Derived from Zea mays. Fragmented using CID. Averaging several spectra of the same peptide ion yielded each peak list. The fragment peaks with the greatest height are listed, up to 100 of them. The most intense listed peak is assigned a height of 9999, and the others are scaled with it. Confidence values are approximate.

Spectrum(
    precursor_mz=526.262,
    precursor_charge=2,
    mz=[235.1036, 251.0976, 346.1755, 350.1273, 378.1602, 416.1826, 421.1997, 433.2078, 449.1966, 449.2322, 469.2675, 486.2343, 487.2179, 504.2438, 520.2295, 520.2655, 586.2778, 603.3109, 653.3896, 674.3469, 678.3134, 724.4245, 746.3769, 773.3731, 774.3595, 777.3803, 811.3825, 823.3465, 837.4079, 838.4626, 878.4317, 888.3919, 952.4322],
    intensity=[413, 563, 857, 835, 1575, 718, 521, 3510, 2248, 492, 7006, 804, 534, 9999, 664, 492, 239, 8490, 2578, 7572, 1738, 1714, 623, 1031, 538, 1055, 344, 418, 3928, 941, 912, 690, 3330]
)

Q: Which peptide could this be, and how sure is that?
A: VDYAVASGGGR
ID confidence: high

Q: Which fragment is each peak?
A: YA internal (235.1036), y4 (346.1755), DYA internal (350.1273), b3 (378.1602), y5-NH3 (416.1826), a4 (421.1997), y5 (433.2078), b4 (449.1966), y6-H2O (486.2343), y6-NH3 (487.2179), y6 (504.2438), y7 (603.3109), y8 (674.3469), y9 (837.4079), y10 (952.4322)

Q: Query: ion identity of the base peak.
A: m/z 504.2438 is due to y6, that is, the last 6 residues (ASGGGR), charge 1+.

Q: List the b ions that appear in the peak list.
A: b3 and b4.

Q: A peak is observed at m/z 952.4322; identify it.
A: The peak at m/z 952.4322 comes from y10, that is, the last 10 residues (DYAVASGGGR), charge 1+.

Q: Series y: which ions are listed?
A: y4, y5, y6, y7, y8, y9 and y10.